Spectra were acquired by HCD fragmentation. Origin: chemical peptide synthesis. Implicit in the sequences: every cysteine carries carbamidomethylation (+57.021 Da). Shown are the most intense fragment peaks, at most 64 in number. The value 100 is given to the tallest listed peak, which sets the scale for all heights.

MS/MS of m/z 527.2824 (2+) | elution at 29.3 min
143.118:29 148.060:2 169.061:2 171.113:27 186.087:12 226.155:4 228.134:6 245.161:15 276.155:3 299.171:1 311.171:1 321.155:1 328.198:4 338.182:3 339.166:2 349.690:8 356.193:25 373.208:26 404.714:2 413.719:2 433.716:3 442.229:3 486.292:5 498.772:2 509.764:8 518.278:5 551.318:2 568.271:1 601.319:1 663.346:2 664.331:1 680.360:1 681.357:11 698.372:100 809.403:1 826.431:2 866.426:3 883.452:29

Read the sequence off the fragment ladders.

The precursor ion (m/z 527.2824, charge 2+) has a neutral mass of 1052.550 Da.

Starting from water plus a proton (19.018), the y series reads from the C-terminus:
y1 148.060: +129.042 = E
y2 276.155: +128.095 = K
y3 373.208: +97.053 = P
y4 486.292: +113.084 = L/I
y5 601.319: +115.027 = D
y6 698.372: +97.053 = P
y7 826.431: +128.059 = Q
y8 883.452: +57.021 = G
From the final y ion to the whole peptide (MH+): 170.11 = a mass that would fit A + V, or G + L/I

b ladder from the N-terminus, baseline proton = 1.007:
b2 171.113: +170.106 = a mass that would fit A + V, or G + L/I
b3 228.134: +57.021 = G
b4 356.193: +128.059 = Q
b6 568.271: +212.078 = a mass that would fit D + P
b7 681.357: +113.086 = L/I
Delta (MH+ - H2O - last b): 354.19 = a gap, not read here

Together the steps give <gap 170.106>GQPDLPKE, with each open stretch written as its mass. L is written for L/I.

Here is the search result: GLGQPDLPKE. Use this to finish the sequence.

- GL: calculated 170.106, observed 170.106
Total: 1052.550 Da calculated, 1052.550 Da from the precursor.

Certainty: 99%
Peak labels: 143.12 (a2+); 148.06 (y1+); 171.11 (b2+); 186.09 (internal GQ); 226.16 (internal PK); 228.13 (b3+); 276.16 (y2+); 299.17 (internal LGQ); 328.20 (a4+); 338.18 (b4-H2O+); 339.17 (b4-NH3+); 349.69 (y6++); 356.19 (b4+); 373.21 (y3+); 404.71 (y7-H2O++); 413.72 (y7++); 433.72 (y8-NH3++); 442.23 (y8++); 486.29 (y4+); 498.77 (y9++); 518.28 (parent-H2O++); 551.32 (internal PDLPK); 568.27 (b6+); 601.32 (y5+); 663.35 (b7-H2O+); 664.33 (b7-NH3+); 680.36 (y6-H2O+); 681.36 (b7+); 698.37 (y6+); 809.40 (y7-NH3+); 826.43 (y7+); 866.43 (y8-NH3+); 883.45 (y8+)